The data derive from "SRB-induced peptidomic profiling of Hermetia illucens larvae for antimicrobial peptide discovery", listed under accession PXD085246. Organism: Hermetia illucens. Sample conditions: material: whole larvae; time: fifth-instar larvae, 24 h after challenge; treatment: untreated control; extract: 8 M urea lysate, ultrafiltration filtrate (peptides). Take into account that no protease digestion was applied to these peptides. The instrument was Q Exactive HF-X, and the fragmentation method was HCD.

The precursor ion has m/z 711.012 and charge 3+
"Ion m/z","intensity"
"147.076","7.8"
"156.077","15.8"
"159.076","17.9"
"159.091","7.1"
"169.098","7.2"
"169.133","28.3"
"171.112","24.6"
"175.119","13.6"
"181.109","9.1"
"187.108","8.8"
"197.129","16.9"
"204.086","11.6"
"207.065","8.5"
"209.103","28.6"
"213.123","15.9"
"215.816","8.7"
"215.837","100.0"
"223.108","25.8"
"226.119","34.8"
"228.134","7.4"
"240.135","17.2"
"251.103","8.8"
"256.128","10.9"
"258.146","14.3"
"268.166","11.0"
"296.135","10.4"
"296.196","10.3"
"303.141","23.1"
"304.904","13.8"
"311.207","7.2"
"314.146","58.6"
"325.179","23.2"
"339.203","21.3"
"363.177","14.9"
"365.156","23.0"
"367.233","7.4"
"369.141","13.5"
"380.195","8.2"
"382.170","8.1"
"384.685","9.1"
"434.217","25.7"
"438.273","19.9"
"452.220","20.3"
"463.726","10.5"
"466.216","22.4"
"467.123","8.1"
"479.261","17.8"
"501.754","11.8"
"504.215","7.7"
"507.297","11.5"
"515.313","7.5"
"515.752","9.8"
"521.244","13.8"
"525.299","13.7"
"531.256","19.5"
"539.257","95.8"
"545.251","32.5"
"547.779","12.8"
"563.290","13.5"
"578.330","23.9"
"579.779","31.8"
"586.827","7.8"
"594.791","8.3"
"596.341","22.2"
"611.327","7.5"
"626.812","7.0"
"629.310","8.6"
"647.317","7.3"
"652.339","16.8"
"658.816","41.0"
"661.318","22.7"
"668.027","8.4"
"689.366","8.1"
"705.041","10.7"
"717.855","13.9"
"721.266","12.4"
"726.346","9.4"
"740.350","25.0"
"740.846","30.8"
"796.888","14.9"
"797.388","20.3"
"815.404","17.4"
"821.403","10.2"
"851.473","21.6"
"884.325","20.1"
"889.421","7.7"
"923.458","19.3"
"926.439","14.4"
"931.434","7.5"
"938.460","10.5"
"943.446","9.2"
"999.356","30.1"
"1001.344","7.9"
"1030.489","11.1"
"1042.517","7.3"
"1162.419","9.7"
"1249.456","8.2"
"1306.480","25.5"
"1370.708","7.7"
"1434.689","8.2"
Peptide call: SAPVHRMM(+15.99)YVQYLPQHAS - tentative, 55% / SAPVHRM(+15.99)MYVQYLPQHAS - tentative, 45%
The peaks do not settle the modification site.
From protein: Uncharacterized protein (HERILL_LOCUS5158, A0A7R8YS20)
Location: 39-56
Protein's organism: Hermetia illucens
Fragment matches under the best match: 159.076 is b2; 228.134 is a3; 256.128 is b3; 268.166 is int(APV); 296.135 is y3-H2O; 314.146 is y3; 339.203 is int(LPQ); 363.177 is int(PQH); 434.217 is int(PQHA); 463.726 is b8++; 521.244 is y5-H2O; 539.257 is y5; 545.251 is b9++; 594.791 is b10++; 652.339 is y6; 658.816 is b11++; 740.350 is b12++; 740.846 is b12++ isotope; 796.888 is b13++; 797.388 is y7-H2O; 815.404 is y7; 926.439 is b8; 938.460 is y15++; 943.446 is y8; 1042.517 is y9